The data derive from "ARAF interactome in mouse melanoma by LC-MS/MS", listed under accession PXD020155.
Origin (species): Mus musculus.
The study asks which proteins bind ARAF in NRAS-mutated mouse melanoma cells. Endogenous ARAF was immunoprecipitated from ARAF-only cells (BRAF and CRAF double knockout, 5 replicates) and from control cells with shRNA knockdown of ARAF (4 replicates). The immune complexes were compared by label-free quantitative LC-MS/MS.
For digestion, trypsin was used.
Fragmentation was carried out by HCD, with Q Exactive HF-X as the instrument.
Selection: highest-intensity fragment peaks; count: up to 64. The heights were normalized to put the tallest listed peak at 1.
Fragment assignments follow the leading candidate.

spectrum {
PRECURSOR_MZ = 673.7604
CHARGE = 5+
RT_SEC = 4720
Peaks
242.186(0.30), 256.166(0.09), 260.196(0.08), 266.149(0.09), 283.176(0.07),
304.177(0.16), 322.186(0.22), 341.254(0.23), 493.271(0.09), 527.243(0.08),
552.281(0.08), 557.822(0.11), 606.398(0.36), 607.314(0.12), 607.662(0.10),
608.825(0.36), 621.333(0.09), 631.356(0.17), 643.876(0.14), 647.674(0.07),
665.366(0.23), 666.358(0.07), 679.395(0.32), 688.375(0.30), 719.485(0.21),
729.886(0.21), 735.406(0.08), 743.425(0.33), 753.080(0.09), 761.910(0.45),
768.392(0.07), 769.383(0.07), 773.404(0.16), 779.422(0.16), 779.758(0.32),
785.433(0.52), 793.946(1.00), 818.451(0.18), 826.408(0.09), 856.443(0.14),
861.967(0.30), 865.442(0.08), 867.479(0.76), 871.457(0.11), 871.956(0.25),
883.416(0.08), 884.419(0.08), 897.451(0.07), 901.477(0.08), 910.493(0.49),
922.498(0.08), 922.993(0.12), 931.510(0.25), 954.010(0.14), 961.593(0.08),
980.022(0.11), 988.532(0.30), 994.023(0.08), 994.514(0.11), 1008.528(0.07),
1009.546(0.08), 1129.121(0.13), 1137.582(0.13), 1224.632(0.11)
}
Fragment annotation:
ion	m/z
y16^2	910.493
y13^2	761.910
b12^2	608.825
y15^2	861.967
y12^2	688.375
b13^2	665.366
b3	322.186
b14^2	729.886
y14^2	818.451
y11^2	631.356
b3-H2O	304.177
b15^2	773.404
b17-H2O^2	856.443
y17^2	954.010
b6	607.314
y10^2	557.822
b17^2	865.442
b11^2	552.281
Best hit: HAIPSTERGPGLLESPSIFNFTADRLINGVR - 0.90
Mods: none
Chemical formula: C149H238N44O45
Calculated mass: 3363.7688 Da
Precursor error: -0.9 ppm
Explained intensity: 32%
Protein: La-related protein 4B (Larp4b, Q6A0A2)
Position in protein: 422-452
Measured neutral mass: 3363.766 Da